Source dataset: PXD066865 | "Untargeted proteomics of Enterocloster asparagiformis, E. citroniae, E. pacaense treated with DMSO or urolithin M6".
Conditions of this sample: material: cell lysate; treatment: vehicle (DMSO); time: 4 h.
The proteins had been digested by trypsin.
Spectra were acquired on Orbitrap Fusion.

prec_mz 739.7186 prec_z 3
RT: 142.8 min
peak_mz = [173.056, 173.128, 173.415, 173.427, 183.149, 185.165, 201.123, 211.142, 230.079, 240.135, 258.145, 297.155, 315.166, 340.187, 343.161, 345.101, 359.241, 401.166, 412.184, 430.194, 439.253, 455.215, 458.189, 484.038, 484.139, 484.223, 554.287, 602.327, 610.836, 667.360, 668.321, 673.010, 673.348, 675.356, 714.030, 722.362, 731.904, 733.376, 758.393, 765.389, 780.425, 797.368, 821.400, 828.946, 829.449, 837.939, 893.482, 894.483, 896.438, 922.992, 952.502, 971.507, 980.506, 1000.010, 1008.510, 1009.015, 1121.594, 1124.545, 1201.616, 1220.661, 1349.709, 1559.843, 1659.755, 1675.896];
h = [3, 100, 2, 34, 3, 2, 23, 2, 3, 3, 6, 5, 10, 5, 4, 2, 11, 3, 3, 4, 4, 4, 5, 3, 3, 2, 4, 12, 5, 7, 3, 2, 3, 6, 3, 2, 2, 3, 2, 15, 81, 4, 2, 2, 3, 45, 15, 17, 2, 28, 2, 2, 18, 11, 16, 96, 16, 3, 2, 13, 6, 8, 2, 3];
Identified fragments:
- 359.24: y3 +ALR
- 602.33: y6 +GAD
- 765.39: y7 +Y
- 893.48: y8 +K
- 1008.51: y9 +D
- 1121.59: y10 +I
- 1220.66: y11 +V
- 610.84: y11(2+)
- 1349.71: y12 +E
- 675.36: y12(2+)
- 731.90: y13(2+) +L
- 1559.84: y14 +P
- 780.43: y14(2+)
- 837.94: y15(2+) +D
- 894.48: y16(2+) +I
- 922.99: y17(2+) +G
- 980.51: y18(2+) +N[+0.9840]
- 1009.02: y19(2+) +G
- 673.01: y19(3+)
- 201.12: b2 +SL
- 258.15: b3 +G
- 430.19: b5 +N[+0.9840]G
- 971.51: y18-18(2+)
- 1000.01: y19-18(2+)
- 240.14: b3-18
- 412.18: b5-18
- 173.13: a2
- 173.06: GN[+0.9840] internal
- 230.08: GN[+0.9840]G internal
- 340.19: PLE internal
- 343.16: LGN[+0.9840]G internal
- 401.17: N[+0.9840]GID internal
- 439.25: IDPL internal
- 455.22: DPLE internal
- 673.35: y19(3+) 13C
Candidate: SLGN[+0.9840]GIDPLEVIDKYGADALR
Est. probability: 0.99
Other contenders: none
Modified residues: deamidation on N4; Molecular formula: C97H157N25O34; Share of listed intensity explained: 83%; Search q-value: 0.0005; Precursor neutral mass: 2216.134 Da